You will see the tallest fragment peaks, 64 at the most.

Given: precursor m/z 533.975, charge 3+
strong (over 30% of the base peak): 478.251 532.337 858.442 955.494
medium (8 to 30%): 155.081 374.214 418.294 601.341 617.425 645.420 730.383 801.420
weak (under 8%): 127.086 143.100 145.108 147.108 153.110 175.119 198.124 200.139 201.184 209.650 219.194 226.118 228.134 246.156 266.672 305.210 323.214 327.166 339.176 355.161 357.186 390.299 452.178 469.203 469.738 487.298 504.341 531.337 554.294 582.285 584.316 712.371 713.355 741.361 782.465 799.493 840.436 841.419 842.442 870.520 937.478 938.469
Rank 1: (itraq8)-LNLPGAENLQAR, 0.99
Modifications: an iTRAQ 8-plex tag on the N-terminus | Neutral mass: 1598.903 Da
Annotation: PG-28 internal = 127.086; PG internal = 155.081; y1 = 175.119; NL-28 internal = 200.139; PGA internal = 226.118; NL internal = 228.134; y2 = 246.156; whole tag = 305.210; PGAE internal = 355.161; y3-17 = 357.186; y3 = 374.214; a1 = 390.299; b1 = 418.294; PGAEN internal = 469.203; y9-17^2 = 469.738; y9^2 = 478.251; y4 = 487.298; a2 = 504.341; b2 = 532.337; PGAENL internal = 582.285; y5-17 = 584.316; y5 = 601.341; a3 = 617.425; b3 = 645.420; y6-18 = 712.371; y6-17 = 713.355; y6 = 730.383; b5-17 = 782.465; b5 = 799.493; y7 = 801.420; y8-18 = 840.436; y8-17 = 841.419; y8 = 858.442; y9-18 = 937.478; y9-17 = 938.469; y9 = 955.494

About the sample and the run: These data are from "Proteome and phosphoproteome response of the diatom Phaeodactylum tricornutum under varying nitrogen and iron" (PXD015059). Sample species: Phaeodactylum tricornutum. The sample: material: cells. The proteins had been digested by trypsin. The instrument in this experiment was LTQ Orbitrap Velos.